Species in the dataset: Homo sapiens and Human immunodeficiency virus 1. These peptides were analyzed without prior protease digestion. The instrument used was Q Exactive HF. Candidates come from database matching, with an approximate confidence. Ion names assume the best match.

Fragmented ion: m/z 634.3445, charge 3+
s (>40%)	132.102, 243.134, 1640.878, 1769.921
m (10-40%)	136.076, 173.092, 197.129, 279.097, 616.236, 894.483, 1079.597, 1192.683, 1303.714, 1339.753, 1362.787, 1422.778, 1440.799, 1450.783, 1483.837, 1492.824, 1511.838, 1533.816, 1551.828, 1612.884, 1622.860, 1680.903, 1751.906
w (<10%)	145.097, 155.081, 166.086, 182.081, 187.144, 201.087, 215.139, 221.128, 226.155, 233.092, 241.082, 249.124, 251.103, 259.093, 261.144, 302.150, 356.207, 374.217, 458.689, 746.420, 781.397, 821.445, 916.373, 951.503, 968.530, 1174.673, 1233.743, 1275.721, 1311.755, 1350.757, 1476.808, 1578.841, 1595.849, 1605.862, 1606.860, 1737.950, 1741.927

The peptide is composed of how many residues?
It has 16 residues.

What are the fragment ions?
- 132.102: y_1
- 136.076: Y immonium
- 145.097: internal TA-28
- 155.081: internal TA-18
- 173.092: internal TA
- 201.087: internal AE
- 221.128: internal FT-28
- 241.082: internal EE-18
- 243.134: y_2-18
- 249.124: internal FT
- 251.103: a_2
- 259.093: internal EE
- 261.144: y_2
- 279.097: b_2
- 781.397: b_6
- 894.483: b_7
- 951.503: b_8
- 1079.597: b_9
- 1174.673: b_10-18
- 1192.683: b_10
- 1311.755: a_11
- 1339.753: b_11
- 1422.778: b_12-18
- 1440.799: b_12
- 1483.837: a_13
- 1511.838: b_13
- 1612.884: a_14
- 1622.860: b_14-18
- 1640.878: b_14
- 1737.950: y_15
- 1741.927: a_15
- 1751.906: b_15-18
- 1769.921: b_15

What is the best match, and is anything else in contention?
YDAKRFIGKIFTAEEL
Certainty: 99%